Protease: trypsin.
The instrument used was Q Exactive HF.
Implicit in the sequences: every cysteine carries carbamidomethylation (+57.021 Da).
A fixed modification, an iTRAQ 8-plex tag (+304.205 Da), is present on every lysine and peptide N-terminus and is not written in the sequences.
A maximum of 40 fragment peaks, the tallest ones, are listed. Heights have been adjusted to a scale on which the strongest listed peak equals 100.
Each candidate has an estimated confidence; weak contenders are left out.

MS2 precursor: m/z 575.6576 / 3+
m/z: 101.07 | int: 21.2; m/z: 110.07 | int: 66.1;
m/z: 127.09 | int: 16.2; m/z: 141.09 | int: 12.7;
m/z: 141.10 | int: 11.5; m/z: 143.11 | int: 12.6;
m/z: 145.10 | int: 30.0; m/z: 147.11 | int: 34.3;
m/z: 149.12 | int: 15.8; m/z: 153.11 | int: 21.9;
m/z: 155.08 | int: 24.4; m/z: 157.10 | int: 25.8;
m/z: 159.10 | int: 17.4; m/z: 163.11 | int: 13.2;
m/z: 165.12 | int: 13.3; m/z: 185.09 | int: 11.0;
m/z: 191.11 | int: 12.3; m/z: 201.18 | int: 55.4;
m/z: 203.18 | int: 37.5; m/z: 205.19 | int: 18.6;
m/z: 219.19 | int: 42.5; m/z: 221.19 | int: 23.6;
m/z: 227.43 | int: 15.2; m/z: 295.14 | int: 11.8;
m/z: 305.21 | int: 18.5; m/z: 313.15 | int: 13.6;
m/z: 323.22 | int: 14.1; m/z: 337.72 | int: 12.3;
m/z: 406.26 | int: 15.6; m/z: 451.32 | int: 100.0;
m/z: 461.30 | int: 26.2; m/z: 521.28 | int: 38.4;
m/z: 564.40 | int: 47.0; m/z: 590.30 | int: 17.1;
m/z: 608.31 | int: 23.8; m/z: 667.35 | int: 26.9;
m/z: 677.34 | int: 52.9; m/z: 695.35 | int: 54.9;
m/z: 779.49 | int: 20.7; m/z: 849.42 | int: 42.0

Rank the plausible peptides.
TDSSPGPSQIK (almost certain, 99%)

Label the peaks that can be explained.
101.07 = immonium Q; 305.21 = tag ion; 406.26 = b1; 451.32 = y1; 521.28 = b2; 564.40 = y2; 590.30 = b3-H2O; 608.31 = b3; 667.35 = a4; 677.34 = b4-H2O; 695.35 = b4; 779.49 = y4; 849.42 = b6